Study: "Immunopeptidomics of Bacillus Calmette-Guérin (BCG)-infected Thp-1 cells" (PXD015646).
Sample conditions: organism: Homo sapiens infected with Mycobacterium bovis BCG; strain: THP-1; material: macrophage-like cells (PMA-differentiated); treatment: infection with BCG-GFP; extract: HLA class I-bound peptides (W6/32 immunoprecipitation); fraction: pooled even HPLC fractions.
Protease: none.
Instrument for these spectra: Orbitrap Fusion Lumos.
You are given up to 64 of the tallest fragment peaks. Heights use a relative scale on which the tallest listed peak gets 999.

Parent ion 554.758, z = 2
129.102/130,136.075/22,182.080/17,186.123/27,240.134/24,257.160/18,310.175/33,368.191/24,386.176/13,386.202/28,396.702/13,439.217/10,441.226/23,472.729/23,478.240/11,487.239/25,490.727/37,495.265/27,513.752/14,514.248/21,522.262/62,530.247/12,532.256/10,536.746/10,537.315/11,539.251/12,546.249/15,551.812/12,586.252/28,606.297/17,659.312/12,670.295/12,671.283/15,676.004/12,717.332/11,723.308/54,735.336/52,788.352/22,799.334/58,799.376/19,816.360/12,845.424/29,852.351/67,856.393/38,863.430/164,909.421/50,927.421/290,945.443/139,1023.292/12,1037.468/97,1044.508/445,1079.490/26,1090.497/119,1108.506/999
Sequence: AGKEHM(+15.99)EKY - firm, 99%
Modified residues: oxidation on M6 | Monoisotopic mass: 1107.5019 Da | Intensity explained: 53%
Assigned peaks: 136.075 [Y immonium], 182.080 [y1], 240.134 [b3-NH3], 257.160 [b3], 310.175 [y2], 368.191 [b4-H2O], 386.202 [b4], 439.217 [y3], 490.727 [y7^2], 586.252 [y4], 606.297 [b6-CH4SO], 659.312 [y5-CH4SO], 670.295 [b6], 723.308 [y5], 735.336 [b7-CH4SO], 788.352 [y6-CH4SO], 799.334 [b7], 852.351 [y6], 863.430 [b8-CH4SO], 909.421 [b8-H2O], 1037.468 [y8], 1108.506 [precursor]